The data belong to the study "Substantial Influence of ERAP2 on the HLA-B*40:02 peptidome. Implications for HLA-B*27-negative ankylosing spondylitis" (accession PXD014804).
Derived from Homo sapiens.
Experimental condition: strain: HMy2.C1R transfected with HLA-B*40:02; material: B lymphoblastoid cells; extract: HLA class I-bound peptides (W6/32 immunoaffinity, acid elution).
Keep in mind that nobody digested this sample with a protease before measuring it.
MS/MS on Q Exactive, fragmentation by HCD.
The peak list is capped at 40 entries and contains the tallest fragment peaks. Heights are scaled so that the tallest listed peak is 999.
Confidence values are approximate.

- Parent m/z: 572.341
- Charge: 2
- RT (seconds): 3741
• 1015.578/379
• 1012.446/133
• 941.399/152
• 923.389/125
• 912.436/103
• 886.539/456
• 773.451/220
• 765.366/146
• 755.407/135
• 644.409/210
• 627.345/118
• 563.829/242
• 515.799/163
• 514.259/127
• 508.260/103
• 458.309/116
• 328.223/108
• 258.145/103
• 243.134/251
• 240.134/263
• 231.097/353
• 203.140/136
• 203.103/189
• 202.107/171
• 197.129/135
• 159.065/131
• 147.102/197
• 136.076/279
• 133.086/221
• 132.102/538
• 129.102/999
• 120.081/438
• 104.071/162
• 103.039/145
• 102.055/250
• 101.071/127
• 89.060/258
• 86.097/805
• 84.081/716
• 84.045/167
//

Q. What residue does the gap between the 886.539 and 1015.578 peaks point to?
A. Taking the difference yields 129.039, in agreement with glutamate (E), residue mass 129.043.

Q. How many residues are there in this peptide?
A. Peptide length = 10 residues.

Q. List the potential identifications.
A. KELESVGIRL [confident]

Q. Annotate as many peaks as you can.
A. imm L/I at 86.10, imm K-NH3 at 84.08, y1 at 132.10, y8 at 886.54, y9 at 1015.58, b2-H2O at 240.13, imm E at 102.06, p-NH3++ at 563.83, y7 at 773.45, y6 at 644.41, imm E-H2O at 84.05, y4 at 458.31, b2 at 258.15

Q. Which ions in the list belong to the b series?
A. b2.

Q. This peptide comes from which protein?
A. Developmentally-regulated GTP-binding protein 2 (DRG2, P55039), residues 161 to 170.

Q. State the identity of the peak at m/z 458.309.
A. m/z 458.309 represents y4, namely the last 4 residues (GIRL), charge 1+.

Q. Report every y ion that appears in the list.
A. y1, y4, y6, y7, y8 and y9.